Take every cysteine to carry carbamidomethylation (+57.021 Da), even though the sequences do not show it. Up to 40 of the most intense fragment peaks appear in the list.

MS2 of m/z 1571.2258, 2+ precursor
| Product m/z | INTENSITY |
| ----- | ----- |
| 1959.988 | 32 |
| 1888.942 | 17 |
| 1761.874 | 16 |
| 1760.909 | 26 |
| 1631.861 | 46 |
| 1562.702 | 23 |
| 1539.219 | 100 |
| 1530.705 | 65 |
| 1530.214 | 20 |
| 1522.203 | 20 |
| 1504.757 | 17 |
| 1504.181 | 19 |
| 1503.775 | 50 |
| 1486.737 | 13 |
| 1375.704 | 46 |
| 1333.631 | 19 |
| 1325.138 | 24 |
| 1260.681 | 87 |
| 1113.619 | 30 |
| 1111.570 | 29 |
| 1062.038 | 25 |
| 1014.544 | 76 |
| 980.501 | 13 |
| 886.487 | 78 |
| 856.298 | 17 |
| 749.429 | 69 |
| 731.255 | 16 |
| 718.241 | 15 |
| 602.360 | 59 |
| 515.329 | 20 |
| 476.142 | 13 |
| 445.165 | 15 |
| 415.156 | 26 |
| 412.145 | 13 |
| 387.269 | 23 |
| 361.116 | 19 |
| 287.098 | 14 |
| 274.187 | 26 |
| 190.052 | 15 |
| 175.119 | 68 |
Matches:
* [Acetyl]-M[Oxidation]NGDQNSDVYAQEKQDFVQHFSQIVR	0.99
Backbone bonds with an ion: 22 of 25
From protein: Farnesyl pyrophosphate synthase (FDPS, P14324)
Protein positions: 67-92
Species: Homo sapiens
Observed mass: 3140.437 Da
Stretches of unproven order: N2-G3, Q5-N6, S7-D8
What each peak is:
m/z 175.119: y1
m/z 274.187: y2
m/z 387.269: y3
m/z 515.329: y4
m/z 602.360: y5
m/z 749.429: y6
m/z 886.487: y7
m/z 1014.544: y8
m/z 1113.619: y9
m/z 1260.681: y10
m/z 1375.704: y11
m/z 1503.775: y12
m/z 1631.861: y13
m/z 1760.909: y14
m/z 1888.942: y15
m/z 1959.988: y16
m/z 980.501: y16++
m/z 1062.038: y17++
m/z 1111.570: y18++
m/z 190.052: b1
m/z 361.116: b3
m/z 476.142: b4
m/z 718.241: b6
m/z 1486.737: y12-NH3
m/z 1325.138: y22-NH3++
m/z 412.145: b4-CH4SO
m/z 856.298: b8-CH4SO
m/z 1539.219: precursor-CH4SO++
m/z 1562.702: precursor-NH3++
m/z 287.098: int. NGD
m/z 415.156: int. NGDQ
m/z 445.165: int. DQNS

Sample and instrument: The sample was taken from Homo sapiens. Experimental condition: clinical group: histologically normal; time: fetal; material: testis; extract: basic reversed-phase peptide fractionation; method: basic reversed-phase fractionation, LTQ Orbitrap Elite; fraction: 29. The digesting enzyme was trypsin. For these spectra the fragmentation method was HCD.